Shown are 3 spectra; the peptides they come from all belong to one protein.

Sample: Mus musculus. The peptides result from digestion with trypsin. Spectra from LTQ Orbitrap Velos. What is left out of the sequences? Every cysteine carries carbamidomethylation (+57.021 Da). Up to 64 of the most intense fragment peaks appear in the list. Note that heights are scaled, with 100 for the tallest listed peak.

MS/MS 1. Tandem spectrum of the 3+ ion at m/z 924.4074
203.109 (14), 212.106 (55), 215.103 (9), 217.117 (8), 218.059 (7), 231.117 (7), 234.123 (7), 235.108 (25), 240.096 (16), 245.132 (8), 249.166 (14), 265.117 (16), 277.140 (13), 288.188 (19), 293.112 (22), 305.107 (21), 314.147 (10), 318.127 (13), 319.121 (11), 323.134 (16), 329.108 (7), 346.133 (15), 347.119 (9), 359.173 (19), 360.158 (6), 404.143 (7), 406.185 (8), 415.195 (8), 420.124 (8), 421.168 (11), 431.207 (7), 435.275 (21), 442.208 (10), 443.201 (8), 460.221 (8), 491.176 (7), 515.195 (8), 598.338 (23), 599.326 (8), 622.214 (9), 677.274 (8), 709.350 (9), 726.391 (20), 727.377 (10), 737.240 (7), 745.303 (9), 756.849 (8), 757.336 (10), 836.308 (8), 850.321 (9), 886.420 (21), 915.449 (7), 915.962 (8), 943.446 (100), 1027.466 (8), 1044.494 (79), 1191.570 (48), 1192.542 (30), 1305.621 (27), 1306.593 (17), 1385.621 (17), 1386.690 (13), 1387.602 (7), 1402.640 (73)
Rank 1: VDSGCWMLYEQPNFTGCQYFLR (confident)
Ion assignments: 435.275 is y3 +FLR | 598.338 is y4 +Y | 726.391 is y5 +Q | 886.420 is y6 +C | 943.446 is y7 +G | 1044.494 is y8 +T | 1191.570 is y9 +F | 1305.621 is y10 +N | 1402.640 is y11 +P | 215.103 is b2 +VD | 836.308 is b7 | 1027.466 is y8-NH3 | 1385.621 is y11-NH3 | 756.849 is y12-H2O++ | 757.336 is y12-NH3++ | 218.059 is internal-GC | 245.132 is internal-ML | 265.117 is internal-YE-CO | 293.112 is internal-YE | 318.127 is internal-WM | 319.121 is internal-CW-CO | 347.119 is internal-CW | 359.173 is internal-PNF | 460.221 is internal-PNFT | 677.274 is internal-PNFTGC

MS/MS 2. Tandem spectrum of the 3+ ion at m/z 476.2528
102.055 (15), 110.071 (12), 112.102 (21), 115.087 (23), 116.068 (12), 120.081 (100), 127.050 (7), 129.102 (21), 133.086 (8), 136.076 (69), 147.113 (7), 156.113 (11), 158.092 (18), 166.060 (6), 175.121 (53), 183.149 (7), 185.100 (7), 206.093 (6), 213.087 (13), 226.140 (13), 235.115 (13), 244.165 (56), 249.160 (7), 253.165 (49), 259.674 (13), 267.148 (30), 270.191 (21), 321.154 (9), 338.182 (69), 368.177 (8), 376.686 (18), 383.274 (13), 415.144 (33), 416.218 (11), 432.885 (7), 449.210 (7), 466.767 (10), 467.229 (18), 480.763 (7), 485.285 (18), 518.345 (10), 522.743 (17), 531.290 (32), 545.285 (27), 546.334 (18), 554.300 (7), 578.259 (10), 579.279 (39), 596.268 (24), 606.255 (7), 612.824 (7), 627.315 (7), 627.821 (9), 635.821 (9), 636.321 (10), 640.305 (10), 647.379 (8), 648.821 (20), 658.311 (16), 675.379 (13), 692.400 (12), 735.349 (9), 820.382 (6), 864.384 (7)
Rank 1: IRLYEREEYR (confident)
Ion assignments: 175.121 is y1 +R | 338.182 is y2 +Y | 467.229 is y3 +E | 596.268 is y4 +E | 376.686 is y5++ +R | 522.743 is y7++ +YE | 579.279 is y8++ +L | 270.191 is b2 +IR | 383.274 is b3 +L | 546.334 is b4 +Y | 675.379 is b5 +E | 480.763 is b7++ +RE | 545.285 is b8++ +E | 158.092 is y1-NH3 | 321.154 is y2-NH3 | 449.210 is y3-H2O | 578.259 is y4-H2O | 735.349 is y5-NH3 | 368.177 is y5-NH3++ | 864.384 is y6-NH3 | 648.821 is y9-NH3++ | 253.165 is b2-NH3 | 518.345 is a4 | 102.055 is immonium E | 136.076 is immonium Y

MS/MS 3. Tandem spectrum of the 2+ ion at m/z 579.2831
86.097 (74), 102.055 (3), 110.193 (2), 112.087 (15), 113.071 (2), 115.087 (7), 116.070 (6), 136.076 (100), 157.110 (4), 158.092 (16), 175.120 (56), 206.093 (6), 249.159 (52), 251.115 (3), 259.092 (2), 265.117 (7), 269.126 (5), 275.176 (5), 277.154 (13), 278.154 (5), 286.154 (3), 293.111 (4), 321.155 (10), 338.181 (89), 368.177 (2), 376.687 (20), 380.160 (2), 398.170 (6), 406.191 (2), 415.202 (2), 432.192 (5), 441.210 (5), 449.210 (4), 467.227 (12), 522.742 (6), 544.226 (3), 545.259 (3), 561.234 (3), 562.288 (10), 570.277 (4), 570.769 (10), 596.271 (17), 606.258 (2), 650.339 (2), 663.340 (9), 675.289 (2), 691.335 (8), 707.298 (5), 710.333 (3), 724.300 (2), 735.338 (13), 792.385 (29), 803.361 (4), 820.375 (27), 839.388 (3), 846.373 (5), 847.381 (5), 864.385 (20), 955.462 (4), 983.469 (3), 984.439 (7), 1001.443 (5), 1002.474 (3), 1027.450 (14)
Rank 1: LYEREEYR (confident)
Ion assignments: 175.120 is y1 +R | 338.181 is y2 +Y | 467.227 is y3 +E | 596.271 is y4 +E | 376.687 is y5++ +R | 441.210 is y6++ +E | 522.742 is y7++ +Y | 277.154 is b2 +LY | 406.191 is b3 +E | 562.288 is b4 +R | 691.335 is b5 +E | 820.375 is b6 +E | 157.110 is y1-H2O | 158.092 is y1-NH3 | 321.155 is y2-NH3 | 449.210 is y3-H2O | 735.338 is y5-NH3 | 368.177 is y5-NH3++ | 864.385 is y6-NH3 | 1027.450 is y7-NH3 | 803.361 is b6-NH3 | 249.159 is a2 | 792.385 is a6 | 570.277 is precursor-H2O++ | 570.769 is precursor-NH3++ | 259.092 is internal-EE | 265.117 is internal-YE-CO | 293.111 is internal-YE | 86.097 is immonium L/I | 102.055 is immonium E | 112.087 is immonium R-NH3 | 136.076 is immonium Y

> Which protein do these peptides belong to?
Gamma-crystallin D (Crygd, P04342).

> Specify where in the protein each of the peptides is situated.
VDSGCWMLYEQPNFTGCQYFLR (38-59), IRLYEREEYR (90-99), LYEREEYR (92-99).

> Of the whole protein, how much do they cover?
Coverage: 32 of 174 residues, 18%.